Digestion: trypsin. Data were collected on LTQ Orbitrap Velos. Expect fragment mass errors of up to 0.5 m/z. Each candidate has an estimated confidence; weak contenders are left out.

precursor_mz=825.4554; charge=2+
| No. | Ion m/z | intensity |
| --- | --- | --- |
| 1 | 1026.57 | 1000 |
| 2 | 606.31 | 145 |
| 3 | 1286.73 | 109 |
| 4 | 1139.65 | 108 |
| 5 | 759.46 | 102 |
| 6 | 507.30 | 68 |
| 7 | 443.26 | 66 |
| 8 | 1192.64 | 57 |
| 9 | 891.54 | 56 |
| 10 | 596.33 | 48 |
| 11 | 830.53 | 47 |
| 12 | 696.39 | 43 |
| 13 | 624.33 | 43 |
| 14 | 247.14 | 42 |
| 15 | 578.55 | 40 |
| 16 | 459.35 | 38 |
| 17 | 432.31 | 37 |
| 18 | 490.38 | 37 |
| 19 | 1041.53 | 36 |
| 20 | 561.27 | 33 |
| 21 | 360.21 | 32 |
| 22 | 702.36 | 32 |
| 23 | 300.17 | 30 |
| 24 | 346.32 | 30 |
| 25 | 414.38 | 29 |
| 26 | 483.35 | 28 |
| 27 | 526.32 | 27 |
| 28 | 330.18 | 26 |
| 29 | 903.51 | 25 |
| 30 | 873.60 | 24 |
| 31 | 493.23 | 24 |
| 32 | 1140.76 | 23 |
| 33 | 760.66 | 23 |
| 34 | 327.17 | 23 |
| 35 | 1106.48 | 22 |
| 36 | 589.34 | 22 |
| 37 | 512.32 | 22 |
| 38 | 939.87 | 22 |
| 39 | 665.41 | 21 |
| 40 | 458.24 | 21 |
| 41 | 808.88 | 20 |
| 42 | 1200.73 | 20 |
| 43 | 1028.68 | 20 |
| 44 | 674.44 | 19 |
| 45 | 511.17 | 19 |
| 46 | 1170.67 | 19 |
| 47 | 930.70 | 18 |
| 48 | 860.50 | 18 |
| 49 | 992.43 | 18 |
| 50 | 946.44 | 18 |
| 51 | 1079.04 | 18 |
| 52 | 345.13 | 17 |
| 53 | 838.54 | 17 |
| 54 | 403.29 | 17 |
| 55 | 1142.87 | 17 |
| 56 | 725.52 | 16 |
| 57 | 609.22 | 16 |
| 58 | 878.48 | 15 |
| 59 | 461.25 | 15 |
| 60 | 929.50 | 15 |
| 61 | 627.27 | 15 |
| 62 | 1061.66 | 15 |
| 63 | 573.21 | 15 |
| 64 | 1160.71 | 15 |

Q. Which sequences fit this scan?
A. YTVFLPVAGLVDAER
Estimated confidence: 0.99

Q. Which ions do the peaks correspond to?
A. 247.14 is b2-H2O, 346.32 is b3-H2O, 483.35 is a4, 490.38 is y4, 493.23 is b4-H2O, 589.34 is y5, 596.33 is a5, 606.31 is b5-H2O, 624.33 is b5, 702.36 is y6, 759.46 is y7, 760.66 is y7 isotope, 830.53 is y8, 873.60 is b8-H2O, 891.54 is b8, 1026.57 is y10, 1061.66 is b10, 1139.65 is y11, 1140.76 is y11 isotope, 1160.71 is b11, 1286.73 is y12

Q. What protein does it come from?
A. 26S proteasome subunit P45 family protein (CGC20_16560, A0A504XA60), residues 135 to 149; it is shared, with other genes numbering 1.

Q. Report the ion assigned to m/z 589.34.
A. m/z 589.34 is due to y5, that is, the last 5 residues (VDAER), charge 1+.

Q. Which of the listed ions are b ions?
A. b5, b8, b10 and b11.

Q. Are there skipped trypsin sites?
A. No.